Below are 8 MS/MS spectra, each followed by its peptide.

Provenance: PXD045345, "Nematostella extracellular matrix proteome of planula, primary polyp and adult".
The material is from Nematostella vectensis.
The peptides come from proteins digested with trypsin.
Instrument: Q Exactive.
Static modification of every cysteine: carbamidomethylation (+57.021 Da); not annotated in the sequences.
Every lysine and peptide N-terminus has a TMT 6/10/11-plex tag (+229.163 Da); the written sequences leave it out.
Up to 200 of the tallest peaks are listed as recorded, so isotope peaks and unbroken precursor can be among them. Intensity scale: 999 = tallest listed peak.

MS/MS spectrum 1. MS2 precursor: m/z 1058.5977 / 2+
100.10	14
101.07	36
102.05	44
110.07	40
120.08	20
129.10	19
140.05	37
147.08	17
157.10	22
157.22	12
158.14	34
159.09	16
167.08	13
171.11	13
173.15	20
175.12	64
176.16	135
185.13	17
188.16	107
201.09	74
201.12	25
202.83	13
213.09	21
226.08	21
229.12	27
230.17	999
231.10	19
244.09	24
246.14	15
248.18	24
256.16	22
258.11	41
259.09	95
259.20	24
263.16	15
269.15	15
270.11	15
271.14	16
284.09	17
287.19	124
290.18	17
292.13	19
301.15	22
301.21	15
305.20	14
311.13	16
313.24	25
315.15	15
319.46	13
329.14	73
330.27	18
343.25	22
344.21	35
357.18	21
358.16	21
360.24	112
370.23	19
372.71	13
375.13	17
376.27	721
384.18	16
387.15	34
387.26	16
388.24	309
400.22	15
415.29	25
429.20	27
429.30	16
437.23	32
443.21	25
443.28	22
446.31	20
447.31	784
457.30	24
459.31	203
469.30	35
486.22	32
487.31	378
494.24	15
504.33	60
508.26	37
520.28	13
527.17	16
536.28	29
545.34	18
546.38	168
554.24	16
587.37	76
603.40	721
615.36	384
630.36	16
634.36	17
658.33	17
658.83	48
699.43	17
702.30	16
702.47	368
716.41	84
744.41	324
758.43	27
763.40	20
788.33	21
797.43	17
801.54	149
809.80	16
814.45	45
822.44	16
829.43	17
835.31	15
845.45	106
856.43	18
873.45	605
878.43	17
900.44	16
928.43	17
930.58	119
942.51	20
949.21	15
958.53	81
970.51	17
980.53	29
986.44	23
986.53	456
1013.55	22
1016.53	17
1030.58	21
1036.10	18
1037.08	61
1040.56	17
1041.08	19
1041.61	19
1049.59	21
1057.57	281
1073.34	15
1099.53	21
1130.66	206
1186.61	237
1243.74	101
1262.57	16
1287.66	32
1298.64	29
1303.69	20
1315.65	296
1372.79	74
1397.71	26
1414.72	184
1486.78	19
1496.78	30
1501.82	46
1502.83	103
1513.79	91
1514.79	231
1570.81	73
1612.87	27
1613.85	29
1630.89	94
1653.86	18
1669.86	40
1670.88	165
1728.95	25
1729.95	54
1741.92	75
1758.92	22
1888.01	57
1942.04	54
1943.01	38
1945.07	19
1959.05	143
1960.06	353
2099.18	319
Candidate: GTVQEEIAEEVVGVAK
Probability: 99%
Interpreted peaks:
* 101.07 = imm Q
* 102.05 = imm E
* 129.10 = int(VG-CO)
* 157.10 = int(VG)
* 171.11 = int(VA)
* 185.13 = int(IA)
* 201.09 = int(AE)
* 201.12 = int(TV)
* 229.12 = int(EV)
* 230.17 = whole tag
* 231.10 = int(EE-CO)
* 256.16 = int(VVG)
* 258.11 = int(QE)
* 259.09 = int(EE)
* 259.20 = a1
* 287.19 = b1
* 357.18 = int(VQE)
* 358.16 = int(EEV)
* 360.24 = a2
* 370.23 = b2-H2O
* 376.27 = y1
* 387.15 = int(QEE)
* 388.24 = b2
* 429.20 = int(AEEV)
* 429.30 = y2-H2O
* 443.21 = int(EEIA)
* 447.31 = y2
* 459.31 = a3
* 469.30 = b3-H2O
* 486.22 = int(VQEE)
* 487.31 = b3
* 546.38 = y3
* 587.37 = a4
* 603.40 = y4
* 615.36 = b4
* 702.47 = y5
* 716.41 = a5
* 744.41 = b5
* 801.54 = y6
* 845.45 = a6
* 856.43 = b6-NH3
* 873.45 = b6
* 930.58 = y7
* 958.53 = a7
* 986.53 = b7
* 1041.61 = y8-H2O
* 1049.59 = prec-H2O++
* 1130.66 = y9
* 1186.61 = b9
* 1243.74 = y10
* 1287.66 = a10
* 1315.65 = b10
* 1372.79 = y11
* 1414.72 = b11
* 1501.82 = y12
* 1513.79 = b12
* 1570.81 = b13
* 1612.87 = y13-NH3
* 1728.95 = y14

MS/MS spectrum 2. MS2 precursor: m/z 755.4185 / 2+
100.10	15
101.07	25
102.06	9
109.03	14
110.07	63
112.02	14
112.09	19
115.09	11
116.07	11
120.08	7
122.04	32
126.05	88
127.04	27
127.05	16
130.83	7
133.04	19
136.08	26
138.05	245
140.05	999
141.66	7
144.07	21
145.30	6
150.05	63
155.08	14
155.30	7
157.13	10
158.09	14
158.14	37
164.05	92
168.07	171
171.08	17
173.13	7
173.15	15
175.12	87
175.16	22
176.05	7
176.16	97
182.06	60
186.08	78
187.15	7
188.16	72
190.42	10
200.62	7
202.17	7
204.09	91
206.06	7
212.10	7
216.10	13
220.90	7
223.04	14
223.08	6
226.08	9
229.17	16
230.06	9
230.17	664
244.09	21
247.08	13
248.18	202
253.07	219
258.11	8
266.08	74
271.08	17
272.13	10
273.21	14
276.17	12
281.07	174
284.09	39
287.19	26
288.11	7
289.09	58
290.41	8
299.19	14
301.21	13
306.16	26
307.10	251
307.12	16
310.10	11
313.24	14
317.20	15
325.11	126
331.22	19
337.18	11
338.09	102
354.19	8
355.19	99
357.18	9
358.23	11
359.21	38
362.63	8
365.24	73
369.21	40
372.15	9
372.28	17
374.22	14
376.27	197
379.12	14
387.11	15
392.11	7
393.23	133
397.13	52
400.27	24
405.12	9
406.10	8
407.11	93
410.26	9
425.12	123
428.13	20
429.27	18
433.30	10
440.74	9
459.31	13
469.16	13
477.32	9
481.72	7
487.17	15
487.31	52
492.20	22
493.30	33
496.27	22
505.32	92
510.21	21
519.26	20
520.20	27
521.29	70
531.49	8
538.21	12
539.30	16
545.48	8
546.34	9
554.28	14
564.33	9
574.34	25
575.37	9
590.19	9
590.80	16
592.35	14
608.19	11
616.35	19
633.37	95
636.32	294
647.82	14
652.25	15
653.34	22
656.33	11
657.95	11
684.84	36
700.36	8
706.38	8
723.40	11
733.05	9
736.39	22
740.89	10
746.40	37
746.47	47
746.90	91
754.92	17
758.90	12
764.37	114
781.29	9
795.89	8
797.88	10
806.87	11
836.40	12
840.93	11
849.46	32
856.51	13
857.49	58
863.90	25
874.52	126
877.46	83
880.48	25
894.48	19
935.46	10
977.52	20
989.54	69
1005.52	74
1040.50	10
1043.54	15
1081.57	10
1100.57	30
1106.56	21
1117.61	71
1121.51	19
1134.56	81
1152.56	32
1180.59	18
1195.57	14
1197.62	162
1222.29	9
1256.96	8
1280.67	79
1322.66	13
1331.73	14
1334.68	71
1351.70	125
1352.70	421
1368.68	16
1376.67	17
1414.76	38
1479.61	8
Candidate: YQDQLQEK
Probability: 99%
Interpreted peaks:
* 101.07 = imm Q
* 102.06 = imm E
* 136.08 = imm Y
* 230.17 = whole tag
* 357.18 = int(DQL)
* 365.24 = a1
* 372.15 = int(QDQ)
* 376.27 = y1
* 393.23 = b1
* 487.31 = y2-H2O
* 493.30 = a2
* 505.32 = y2
* 521.29 = b2
* 616.35 = y3-NH3
* 633.37 = y3
* 636.32 = b3
* 736.39 = a4
* 746.90 = prec-NH3++
* 764.37 = b4
* 849.46 = a5
* 856.51 = y5-H2O
* 857.49 = y5-NH3
* 874.52 = y5
* 877.46 = b5
* 977.52 = a6
* 989.54 = y6
* 1005.52 = b6
* 1100.57 = y7-NH3
* 1106.56 = a7
* 1117.61 = y7
* 1134.56 = b7

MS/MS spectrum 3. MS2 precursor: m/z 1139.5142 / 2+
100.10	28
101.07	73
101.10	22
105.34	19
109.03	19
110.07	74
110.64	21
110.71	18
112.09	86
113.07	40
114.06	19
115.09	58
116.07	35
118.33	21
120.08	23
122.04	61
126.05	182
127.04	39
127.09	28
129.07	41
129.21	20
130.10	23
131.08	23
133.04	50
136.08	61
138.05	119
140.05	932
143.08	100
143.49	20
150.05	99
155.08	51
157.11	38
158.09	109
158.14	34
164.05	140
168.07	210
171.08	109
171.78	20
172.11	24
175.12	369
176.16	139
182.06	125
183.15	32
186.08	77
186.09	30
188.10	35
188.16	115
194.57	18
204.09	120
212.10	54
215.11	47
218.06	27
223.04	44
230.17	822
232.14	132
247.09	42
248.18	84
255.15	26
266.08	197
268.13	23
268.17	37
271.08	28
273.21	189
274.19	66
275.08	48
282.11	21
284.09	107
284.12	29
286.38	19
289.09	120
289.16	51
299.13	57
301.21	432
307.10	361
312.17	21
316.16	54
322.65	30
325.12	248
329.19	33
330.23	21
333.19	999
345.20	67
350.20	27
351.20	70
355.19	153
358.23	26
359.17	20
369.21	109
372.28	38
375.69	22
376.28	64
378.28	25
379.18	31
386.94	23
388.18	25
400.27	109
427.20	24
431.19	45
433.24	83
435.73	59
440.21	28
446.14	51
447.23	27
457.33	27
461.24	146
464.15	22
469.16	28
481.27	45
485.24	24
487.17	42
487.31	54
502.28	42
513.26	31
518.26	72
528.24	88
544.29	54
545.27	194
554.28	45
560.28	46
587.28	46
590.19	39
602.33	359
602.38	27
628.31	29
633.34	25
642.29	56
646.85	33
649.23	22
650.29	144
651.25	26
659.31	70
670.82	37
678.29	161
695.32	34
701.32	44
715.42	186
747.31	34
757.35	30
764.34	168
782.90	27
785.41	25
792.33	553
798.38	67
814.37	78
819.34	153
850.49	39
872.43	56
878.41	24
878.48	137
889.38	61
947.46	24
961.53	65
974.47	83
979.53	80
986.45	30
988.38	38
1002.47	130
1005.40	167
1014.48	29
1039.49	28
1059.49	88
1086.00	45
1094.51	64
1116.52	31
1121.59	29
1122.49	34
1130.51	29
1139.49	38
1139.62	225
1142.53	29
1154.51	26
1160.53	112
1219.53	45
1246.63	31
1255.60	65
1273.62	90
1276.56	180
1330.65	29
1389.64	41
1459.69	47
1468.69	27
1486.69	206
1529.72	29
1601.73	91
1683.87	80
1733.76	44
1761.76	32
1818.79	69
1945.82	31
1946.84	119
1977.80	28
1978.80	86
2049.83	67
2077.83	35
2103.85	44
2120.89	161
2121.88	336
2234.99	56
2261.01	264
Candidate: ACGCNPLGTIGECNPDTGR
Probability: 99%
Interpreted peaks:
* 112.09 = imm R-NH3
* 133.04 = imm C(cam)
* 157.11 = y1-H2O
* 158.09 = y1-NH3
* 175.12 = y1
* 215.11 = y2-NH3
* 230.17 = whole tag
* 232.14 = y2
* 268.17 = int(PLG)
* 273.21 = a1
* 301.21 = b1
* 316.16 = y3-NH3
* 333.19 = y3
* 431.19 = y4-NH3
* 433.24 = a2
* 461.24 = b2
* 518.26 = b3
* 528.24 = y5-NH3
* 545.27 = y5
* 642.29 = y6-NH3
* 650.29 = a4
* 659.31 = y6
* 678.29 = b4
* 695.32 = y13++
* 764.34 = a5
* 792.33 = b5
* 819.34 = y7
* 889.38 = b6
* 974.47 = a7
* 988.38 = y9-NH3
* 1002.47 = b7
* 1005.40 = y9
* 1059.49 = b8
* 1130.51 = prec-H2O++
* 1142.53 = b9-H2O
* 1160.53 = b9
* 1219.53 = y11
* 1255.60 = b10-H2O
* 1273.62 = b10
* 1276.56 = y12
* 1330.65 = b11
* 1389.64 = y13
* 1459.69 = b12
* 1468.69 = y14-H2O
* 1486.69 = y14
* 1733.76 = b14
* 1945.82 = b16
* 1977.80 = y18

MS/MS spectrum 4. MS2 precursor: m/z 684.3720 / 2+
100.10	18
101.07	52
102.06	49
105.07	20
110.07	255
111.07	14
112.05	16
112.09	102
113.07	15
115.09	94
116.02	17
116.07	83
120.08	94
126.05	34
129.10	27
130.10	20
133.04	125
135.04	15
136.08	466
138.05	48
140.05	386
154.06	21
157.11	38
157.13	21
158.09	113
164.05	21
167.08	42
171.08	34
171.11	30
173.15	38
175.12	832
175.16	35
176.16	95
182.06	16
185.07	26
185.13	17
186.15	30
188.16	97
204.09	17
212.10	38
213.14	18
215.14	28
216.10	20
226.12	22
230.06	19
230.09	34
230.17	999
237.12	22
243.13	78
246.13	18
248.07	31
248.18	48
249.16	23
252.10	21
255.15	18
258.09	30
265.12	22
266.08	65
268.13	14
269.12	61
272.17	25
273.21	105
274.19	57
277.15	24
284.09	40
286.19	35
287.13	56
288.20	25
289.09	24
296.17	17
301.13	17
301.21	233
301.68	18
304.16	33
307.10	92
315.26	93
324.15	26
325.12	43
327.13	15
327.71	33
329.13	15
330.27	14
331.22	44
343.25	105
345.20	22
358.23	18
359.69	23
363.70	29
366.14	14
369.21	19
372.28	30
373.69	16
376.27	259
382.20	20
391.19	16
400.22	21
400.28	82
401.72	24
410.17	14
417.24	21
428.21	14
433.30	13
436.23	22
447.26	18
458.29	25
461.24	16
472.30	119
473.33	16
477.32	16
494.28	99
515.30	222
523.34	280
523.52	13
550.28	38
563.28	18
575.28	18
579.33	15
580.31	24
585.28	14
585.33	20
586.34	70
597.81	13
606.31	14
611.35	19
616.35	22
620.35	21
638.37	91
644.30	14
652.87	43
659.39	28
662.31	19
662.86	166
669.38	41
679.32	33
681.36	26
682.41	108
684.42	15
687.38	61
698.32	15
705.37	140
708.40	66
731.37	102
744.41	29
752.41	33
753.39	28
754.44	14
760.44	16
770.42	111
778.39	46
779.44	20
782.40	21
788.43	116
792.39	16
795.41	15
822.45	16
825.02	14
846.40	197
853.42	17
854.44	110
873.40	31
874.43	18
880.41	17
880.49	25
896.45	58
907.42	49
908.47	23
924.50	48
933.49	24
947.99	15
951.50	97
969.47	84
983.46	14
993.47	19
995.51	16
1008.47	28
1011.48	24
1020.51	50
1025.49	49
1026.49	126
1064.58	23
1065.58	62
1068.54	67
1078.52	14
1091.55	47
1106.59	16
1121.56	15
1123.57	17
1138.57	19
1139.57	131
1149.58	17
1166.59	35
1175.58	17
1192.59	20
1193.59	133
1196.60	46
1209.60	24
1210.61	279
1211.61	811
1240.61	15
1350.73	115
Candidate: LENTTYLER
Probability: 99%
Interpreted peaks:
* 102.06 = imm E
* 112.09 = imm R-NH3
* 136.08 = imm Y
* 157.11 = y1-H2O
* 158.09 = y1-NH3
* 175.12 = y1
* 230.17 = whole tag
* 287.13 = y2-NH3
* 304.16 = y2
* 315.26 = a1
* 343.25 = b1
* 400.22 = y3-NH3
* 417.24 = y3
* 472.30 = b2
* 563.28 = y4-NH3
* 580.31 = y4
* 586.34 = b3
* 659.39 = a4
* 669.38 = b4-H2O
* 681.36 = y5
* 687.38 = b4
* 760.44 = a5
* 770.42 = b5-H2O
* 782.40 = y6
* 788.43 = b5
* 896.45 = y7
* 933.49 = b6-H2O
* 951.50 = b6
* 1025.49 = y8
* 1064.58 = b7

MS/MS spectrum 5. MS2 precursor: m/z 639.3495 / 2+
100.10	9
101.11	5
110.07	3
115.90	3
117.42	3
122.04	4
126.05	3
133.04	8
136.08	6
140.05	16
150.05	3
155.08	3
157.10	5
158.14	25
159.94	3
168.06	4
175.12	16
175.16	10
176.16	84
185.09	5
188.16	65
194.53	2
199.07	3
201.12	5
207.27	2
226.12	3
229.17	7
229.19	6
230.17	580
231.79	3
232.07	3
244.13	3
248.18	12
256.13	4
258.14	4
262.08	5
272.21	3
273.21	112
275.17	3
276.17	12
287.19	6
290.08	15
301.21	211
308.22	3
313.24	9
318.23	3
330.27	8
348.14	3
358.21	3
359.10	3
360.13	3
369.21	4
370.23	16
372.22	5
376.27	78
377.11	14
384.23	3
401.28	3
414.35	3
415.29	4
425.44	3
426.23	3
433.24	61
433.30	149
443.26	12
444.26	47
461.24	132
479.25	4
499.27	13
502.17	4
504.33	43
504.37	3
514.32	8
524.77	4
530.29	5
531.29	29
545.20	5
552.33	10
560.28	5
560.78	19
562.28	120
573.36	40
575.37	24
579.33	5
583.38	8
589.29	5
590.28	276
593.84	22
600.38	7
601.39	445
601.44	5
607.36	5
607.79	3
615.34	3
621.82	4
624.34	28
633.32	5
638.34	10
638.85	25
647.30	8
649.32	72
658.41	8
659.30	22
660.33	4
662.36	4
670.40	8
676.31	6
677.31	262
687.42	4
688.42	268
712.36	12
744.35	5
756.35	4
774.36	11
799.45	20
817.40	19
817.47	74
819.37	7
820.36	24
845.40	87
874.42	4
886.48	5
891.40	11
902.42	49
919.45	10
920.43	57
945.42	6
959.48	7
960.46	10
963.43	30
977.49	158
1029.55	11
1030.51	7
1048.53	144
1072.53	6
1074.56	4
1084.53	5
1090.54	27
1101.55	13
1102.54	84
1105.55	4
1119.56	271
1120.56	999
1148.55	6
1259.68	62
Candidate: ACESPAGK
Probability: 99%
Interpreted peaks:
* 133.04 = imm C(cam)
* 157.10 = int(SP-CO)
* 185.09 = int(SP)
* 226.12 = int(PAG)
* 230.17 = whole tag
* 256.13 = int(SPA)
* 262.08 = int(CE-CO)
* 273.21 = a1
* 290.08 = int(CE)
* 301.21 = b1
* 359.10 = int(CES-H2O)
* 376.27 = y1
* 377.11 = int(CES)
* 415.29 = y2-H2O
* 433.24 = a2
* 433.30 = y2
* 461.24 = b2
* 504.33 = y3
* 562.28 = a3
* 583.38 = y4-H2O
* 590.28 = b3
* 601.39 = y4
* 649.32 = a4
* 659.30 = b4-H2O
* 670.40 = y5-H2O
* 677.31 = b4
* 688.42 = y5
* 756.35 = b5-H2O
* 774.36 = b5
* 799.45 = y6-H2O
* 817.40 = a6
* 817.47 = y6
* 845.40 = b6
* 874.42 = a7
* 902.42 = b7
* 959.48 = y7-H2O
* 960.46 = y7-NH3
* 977.49 = y7

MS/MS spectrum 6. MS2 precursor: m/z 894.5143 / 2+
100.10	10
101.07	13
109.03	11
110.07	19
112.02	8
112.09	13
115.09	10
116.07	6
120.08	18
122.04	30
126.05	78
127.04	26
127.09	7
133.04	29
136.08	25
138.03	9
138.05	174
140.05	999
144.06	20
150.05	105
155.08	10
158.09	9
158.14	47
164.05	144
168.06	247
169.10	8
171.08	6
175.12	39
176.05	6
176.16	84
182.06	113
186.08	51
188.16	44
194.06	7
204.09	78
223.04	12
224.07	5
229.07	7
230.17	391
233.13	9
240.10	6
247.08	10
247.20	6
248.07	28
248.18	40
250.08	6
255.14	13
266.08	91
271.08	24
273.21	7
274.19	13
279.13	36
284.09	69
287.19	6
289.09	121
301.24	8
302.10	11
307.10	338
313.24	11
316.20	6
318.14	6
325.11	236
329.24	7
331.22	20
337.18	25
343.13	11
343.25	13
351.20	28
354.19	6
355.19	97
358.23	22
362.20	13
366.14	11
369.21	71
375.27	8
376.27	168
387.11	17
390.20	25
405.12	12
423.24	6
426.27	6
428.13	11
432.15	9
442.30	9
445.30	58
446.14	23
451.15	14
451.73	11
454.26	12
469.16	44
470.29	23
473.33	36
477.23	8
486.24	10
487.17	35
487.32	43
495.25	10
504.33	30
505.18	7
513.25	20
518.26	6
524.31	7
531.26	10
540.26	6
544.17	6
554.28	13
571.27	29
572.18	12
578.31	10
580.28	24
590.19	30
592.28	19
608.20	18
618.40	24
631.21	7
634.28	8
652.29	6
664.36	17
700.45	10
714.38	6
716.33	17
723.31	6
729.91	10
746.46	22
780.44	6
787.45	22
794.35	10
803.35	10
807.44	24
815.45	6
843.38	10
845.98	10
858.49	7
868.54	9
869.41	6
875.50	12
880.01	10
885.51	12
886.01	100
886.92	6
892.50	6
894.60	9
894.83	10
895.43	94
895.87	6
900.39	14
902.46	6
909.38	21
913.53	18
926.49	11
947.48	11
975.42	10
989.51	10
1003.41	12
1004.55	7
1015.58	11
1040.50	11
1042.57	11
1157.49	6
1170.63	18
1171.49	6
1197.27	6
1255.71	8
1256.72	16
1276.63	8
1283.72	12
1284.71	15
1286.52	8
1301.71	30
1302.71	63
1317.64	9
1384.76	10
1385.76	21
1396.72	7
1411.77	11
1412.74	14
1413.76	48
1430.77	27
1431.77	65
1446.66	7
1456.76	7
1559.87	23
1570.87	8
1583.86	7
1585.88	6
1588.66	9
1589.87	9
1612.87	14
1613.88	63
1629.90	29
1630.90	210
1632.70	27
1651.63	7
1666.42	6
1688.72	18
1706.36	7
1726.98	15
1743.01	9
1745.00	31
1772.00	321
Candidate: TRPSLEEQLEK
Probability: 90%
Interpreted peaks:
* 101.07 = imm Q
* 112.09 = imm R-NH3
* 230.17 = whole tag
* 331.22 = b1
* 376.27 = y1
* 470.29 = b2-NH3
* 487.32 = b2
* 618.40 = y3
* 746.46 = y4
* 875.50 = y5
* 885.51 = prec-H2O++
* 886.01 = prec-NH3++
* 913.53 = b6
* 1004.55 = y6
* 1042.57 = b7
* 1170.63 = b8
* 1255.71 = a9
* 1283.72 = b9
* 1301.71 = y9
* 1384.76 = a10
* 1412.74 = b10

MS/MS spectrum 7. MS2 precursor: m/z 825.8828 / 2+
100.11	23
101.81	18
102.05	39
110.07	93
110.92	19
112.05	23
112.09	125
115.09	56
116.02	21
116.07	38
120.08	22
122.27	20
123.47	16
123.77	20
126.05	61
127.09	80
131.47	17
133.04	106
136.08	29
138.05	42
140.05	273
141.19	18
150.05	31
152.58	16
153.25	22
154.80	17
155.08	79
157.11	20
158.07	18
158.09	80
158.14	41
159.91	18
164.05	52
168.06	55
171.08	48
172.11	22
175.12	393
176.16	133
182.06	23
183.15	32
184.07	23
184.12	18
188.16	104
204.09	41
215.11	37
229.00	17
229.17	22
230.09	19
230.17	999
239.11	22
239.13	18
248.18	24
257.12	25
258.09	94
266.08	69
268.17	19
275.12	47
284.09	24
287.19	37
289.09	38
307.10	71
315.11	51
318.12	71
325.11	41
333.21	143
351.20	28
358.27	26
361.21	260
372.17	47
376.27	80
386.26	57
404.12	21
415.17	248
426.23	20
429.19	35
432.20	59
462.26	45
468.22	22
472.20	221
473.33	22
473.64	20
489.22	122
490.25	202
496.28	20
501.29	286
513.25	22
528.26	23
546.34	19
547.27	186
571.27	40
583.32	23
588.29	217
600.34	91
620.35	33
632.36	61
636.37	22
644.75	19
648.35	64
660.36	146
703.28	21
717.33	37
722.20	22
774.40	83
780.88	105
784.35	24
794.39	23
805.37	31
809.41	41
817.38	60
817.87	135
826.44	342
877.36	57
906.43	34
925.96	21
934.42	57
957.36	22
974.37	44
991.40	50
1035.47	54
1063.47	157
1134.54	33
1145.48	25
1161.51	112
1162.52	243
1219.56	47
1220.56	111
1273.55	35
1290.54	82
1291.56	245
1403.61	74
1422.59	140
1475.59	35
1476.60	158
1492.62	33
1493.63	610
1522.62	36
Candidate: MEGINCEVGPCR
Probability: 99%
Interpreted peaks:
* 102.05 = imm E
* 112.09 = imm R-NH3
* 133.04 = imm C(cam)
* 157.11 = y1-H2O
* 158.09 = y1-NH3
* 175.12 = y1
* 230.17 = whole tag
* 315.11 = int(GPC)
* 318.12 = y2-NH3
* 333.21 = a1
* 361.21 = b1
* 404.12 = int(NCE)
* 415.17 = y3-NH3
* 432.20 = y3
* 462.26 = a2
* 472.20 = y4-NH3
* 489.22 = y4
* 490.25 = b2
* 547.27 = b3
* 571.27 = y5-NH3
* 588.29 = y5
* 632.36 = a4
* 660.36 = b4
* 717.33 = y6
* 774.40 = b5
* 817.38 = prec-NH3++
* 877.36 = y7
* 906.43 = a6
* 934.42 = b6
* 974.37 = y8-NH3
* 991.40 = y8
* 1035.47 = a7
* 1063.47 = b7
* 1161.51 = y10
* 1219.56 = b9
* 1290.54 = y11

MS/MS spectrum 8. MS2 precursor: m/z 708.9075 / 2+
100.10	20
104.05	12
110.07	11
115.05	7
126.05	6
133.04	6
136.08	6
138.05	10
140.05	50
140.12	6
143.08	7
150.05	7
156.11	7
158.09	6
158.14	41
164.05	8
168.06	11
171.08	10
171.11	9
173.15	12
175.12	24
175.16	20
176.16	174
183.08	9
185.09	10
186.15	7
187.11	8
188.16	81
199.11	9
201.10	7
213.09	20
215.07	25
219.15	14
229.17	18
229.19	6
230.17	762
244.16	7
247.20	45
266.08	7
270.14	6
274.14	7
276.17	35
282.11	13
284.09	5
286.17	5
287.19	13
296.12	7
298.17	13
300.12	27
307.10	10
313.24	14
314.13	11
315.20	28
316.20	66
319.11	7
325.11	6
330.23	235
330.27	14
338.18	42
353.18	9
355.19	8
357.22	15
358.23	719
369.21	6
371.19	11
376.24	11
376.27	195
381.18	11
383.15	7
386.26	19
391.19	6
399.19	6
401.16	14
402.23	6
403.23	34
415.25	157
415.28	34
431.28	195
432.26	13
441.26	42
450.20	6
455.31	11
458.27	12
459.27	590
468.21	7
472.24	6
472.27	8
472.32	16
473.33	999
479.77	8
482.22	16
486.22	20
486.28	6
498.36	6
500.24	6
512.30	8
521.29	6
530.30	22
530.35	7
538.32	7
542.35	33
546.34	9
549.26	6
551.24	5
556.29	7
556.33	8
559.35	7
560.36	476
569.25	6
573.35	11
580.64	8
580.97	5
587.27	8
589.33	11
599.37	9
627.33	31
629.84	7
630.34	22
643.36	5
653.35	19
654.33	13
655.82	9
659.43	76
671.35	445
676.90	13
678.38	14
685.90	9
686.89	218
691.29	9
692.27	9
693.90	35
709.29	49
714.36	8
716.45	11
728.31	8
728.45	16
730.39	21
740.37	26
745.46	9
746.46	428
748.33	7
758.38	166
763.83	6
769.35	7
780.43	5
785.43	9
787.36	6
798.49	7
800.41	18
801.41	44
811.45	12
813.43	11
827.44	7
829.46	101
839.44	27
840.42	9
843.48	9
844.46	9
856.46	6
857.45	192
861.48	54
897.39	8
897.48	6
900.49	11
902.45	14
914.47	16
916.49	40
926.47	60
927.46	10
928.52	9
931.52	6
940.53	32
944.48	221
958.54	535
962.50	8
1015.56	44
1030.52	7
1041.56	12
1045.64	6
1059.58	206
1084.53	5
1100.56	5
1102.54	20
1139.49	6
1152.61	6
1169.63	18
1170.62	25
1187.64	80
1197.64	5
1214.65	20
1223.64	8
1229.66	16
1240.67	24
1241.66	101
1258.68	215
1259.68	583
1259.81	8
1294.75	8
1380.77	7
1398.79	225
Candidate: QTPDSVSPK
Probability: 99%
Interpreted peaks:
* 171.11 = int(TP-CO)
* 185.09 = int(SP)
* 187.11 = int(SV)
* 199.11 = int(TP)
* 213.09 = int(PD)
* 230.17 = whole tag
* 274.14 = int(SVS)
* 282.11 = int(PDS-H2O)
* 296.12 = int(TPD-H2O)
* 300.12 = int(PDS)
* 314.13 = int(TPD)
* 330.23 = a1
* 358.23 = b1
* 371.19 = int(SVSP)
* 376.27 = y1
* 399.19 = int(PDSV)
* 401.16 = int(TPDS)
* 431.28 = a2
* 441.26 = b2-H2O
* 455.31 = y2-H2O
* 459.27 = b2
* 473.33 = y2
* 479.77 = y7++
* 486.22 = int(PDSVS)
* 521.29 = y8-H2O++
* 530.30 = y8++
* 538.32 = b3-H2O
* 542.35 = y3-H2O
* 556.33 = b3
* 560.36 = y3
* 643.36 = a4
* 653.35 = b4-H2O
* 654.33 = b4-NH3
* 659.43 = y4
* 671.35 = b4
* 728.45 = y5-H2O
* 730.39 = a5
* 740.37 = b5-H2O
* 746.46 = y5
* 758.38 = b5
* 829.46 = a6
* 839.44 = b6-H2O
* 840.42 = b6-NH3
* 843.48 = y6-H2O
* 844.46 = y6-NH3
* 857.45 = b6
* 861.48 = y6
* 916.49 = a7
* 926.47 = b7-H2O
* 927.46 = b7-NH3
* 940.53 = y7-H2O
* 944.48 = b7
* 958.54 = y7
* 1059.58 = y8